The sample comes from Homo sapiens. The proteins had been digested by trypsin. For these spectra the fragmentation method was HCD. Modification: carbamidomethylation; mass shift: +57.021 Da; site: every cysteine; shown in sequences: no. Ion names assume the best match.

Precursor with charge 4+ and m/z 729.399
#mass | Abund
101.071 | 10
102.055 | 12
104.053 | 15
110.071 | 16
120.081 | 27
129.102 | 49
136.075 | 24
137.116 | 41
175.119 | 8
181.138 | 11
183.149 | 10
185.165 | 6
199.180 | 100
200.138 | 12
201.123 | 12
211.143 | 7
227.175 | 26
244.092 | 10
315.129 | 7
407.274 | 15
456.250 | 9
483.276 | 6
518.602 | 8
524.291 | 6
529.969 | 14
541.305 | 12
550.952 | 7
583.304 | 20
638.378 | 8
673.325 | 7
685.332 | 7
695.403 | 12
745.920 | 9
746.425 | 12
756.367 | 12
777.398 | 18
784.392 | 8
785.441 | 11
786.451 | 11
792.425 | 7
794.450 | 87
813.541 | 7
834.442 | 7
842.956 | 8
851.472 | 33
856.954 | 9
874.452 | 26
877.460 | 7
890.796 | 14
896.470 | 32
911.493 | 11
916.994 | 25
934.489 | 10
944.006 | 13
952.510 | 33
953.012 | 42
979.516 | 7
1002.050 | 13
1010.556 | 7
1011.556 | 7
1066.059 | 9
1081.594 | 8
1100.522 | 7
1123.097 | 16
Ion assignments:
  199.18 a2
  794.45 y14(2+)
  953.01 y17(2+) iso1
  952.51 y17(2+)
  851.47 y15(2+)
  896.47 y25(3+)
  120.08 imm. F
  227.18 b2
  916.99 y16(2+)
  1123.10 y20(2+)
  104.05 imm. M
  407.27 y7(2+)
  529.97 y14(3+)
  1002.05 y18(2+)
  944.01 y17-17(2+)
  201.12 internal TV
  200.14 internal AK
  695.40 y12(2+)
  746.43 y13(2+) iso1
  785.44 y14-18(2+)
  911.49 b9
  101.07 imm. Q
  244.09 internal GDA
  745.92 y13(2+)
  456.25 b9(2+)
  842.96 y15-17(2+)
  638.38 y11(2+)
  1081.59 b11
  175.12 y1
  877.46 y24(3+)
  1011.56 b10 iso1
  1010.56 b10
  315.13 internal GDAA
  813.54 y7
What it could be:
1. LIGDAAKNQVAMNPTNTVFDAKRLIGR at M+1 (highly likely)
Modified residues: none
Elemental formula: C126H213N39O38S
Calculated mass: 2912.5654 Da
Share of listed intensity explained: 63%
Protein match: Heat shock cognate 71 kDa protein (HSPA8, P11142)
Order not fixed by the main ion series: D4-K7, N8-Q9, T17-D20, A21-G26